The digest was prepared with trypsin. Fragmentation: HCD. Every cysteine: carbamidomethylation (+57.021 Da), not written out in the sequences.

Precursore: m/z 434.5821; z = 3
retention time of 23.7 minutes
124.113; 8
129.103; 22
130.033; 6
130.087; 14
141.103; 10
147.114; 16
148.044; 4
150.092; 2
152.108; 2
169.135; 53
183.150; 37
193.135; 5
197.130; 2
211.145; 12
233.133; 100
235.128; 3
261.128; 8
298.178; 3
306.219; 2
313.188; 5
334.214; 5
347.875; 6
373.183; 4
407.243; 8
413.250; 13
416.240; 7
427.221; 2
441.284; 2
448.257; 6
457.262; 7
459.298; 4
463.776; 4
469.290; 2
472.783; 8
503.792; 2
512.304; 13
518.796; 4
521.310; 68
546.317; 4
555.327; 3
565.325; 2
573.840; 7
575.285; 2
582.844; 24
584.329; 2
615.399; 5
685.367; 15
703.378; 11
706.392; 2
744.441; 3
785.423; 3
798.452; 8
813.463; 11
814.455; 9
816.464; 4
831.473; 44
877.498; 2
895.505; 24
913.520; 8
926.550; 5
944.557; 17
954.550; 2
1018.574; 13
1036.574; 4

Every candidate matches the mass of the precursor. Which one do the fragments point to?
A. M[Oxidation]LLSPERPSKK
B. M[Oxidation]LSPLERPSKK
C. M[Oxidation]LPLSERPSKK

Choice C, M[Oxidation]LPLSERPSKK.

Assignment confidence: 99%
Labelled peaks: y1-H2O = 129.103, y1-NH3 = 130.087, y1 = 147.114, internal LP-CO = 183.150, b2-CH4SO = 197.130, internal LP = 211.145, a2 = 233.133, b2 = 261.128, internal PLS = 298.178, internal PSK = 313.188, y9 3+ = 347.875, internal SER = 373.183, p-CH4SO 3+ = 413.250, y7 2+ = 416.240, internal PLSE = 427.221, y4-H2O = 441.284, y4 = 459.298, y8-H2O 2+ = 463.776, internal RPSK = 469.290, y8 2+ = 472.783, y9-H2O 2+ = 512.304, y9 2+ = 521.310, y5 = 615.399, y6 = 744.441, y7-H2O = 813.463, y7-NH3 = 814.455, y7 = 831.473, y8-H2O = 926.550, y8 = 944.557